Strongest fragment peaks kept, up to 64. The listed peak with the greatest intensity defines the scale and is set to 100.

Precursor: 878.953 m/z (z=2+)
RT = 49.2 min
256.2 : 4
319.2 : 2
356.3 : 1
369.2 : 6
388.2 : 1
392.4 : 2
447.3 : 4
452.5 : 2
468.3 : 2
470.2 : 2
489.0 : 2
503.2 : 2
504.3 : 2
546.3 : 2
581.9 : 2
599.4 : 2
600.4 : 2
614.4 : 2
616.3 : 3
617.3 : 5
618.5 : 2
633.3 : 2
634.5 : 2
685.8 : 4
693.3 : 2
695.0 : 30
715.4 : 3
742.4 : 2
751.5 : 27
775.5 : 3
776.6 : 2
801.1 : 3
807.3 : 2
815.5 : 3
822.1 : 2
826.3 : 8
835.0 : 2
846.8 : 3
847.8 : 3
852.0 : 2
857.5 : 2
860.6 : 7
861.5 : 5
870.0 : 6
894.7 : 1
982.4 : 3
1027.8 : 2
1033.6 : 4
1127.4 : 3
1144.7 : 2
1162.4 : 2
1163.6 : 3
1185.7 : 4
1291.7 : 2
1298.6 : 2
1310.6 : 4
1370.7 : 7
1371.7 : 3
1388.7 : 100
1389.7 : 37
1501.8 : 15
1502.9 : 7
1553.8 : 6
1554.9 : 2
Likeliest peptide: (+57.02)-VVIPEEEETQVKDGK
Reliability: probable, 85%
PTMs: carbamidomethylation on the N-terminus
Molecular formula: C75H125N19O29
Theoretical neutral mass: 1755.8891 Da
Explained intensity: 72%
Bonds covered: 11 of 14
Protein match: Transcription termination/antitermination protein NusG (nusG, P0C1S3)
Protein's organism: Staphylococcus aureus
Peak assignments:
mz,ion
319.2,y3 +DGK
447.3,y4 +K
546.3,y5 +V
775.5,y7 +TQ
1033.6,y9 +EE
581.9,y10++ +E
1291.7,y11 +E
1388.7,y12 +P
695.0,y12++
1501.8,y13 +I
751.5,y13++
801.1,y14++ +V
256.2,b2 +(+57.02)-VV
369.2,b3 +I
982.4,b8
1310.6,b11 +TQV
1553.8,b13 +KD
1370.7,y12-H2O
870.0,precursor-H2O++
1389.7,y12 isotope
1502.9,y13 isotope
1554.9,b13 isotope

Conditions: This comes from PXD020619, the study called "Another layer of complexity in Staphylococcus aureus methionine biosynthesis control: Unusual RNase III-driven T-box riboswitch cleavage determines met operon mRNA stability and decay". The sample is from Staphylococcus aureus subsp. aureus str. Newman. Sample details: strain: Newman; material: cells; medium: chemically defined medium without methionine; treatment: methionine addition after methionine deprivation; dose: 10 mM methionine; time: 240 min after methionine addition; method: Orbitrap Elite, label-free. The proteins were cleaved with trypsin. The technique used to fragment the peptides was CID. Fragment tolerance: 0.5 m/z.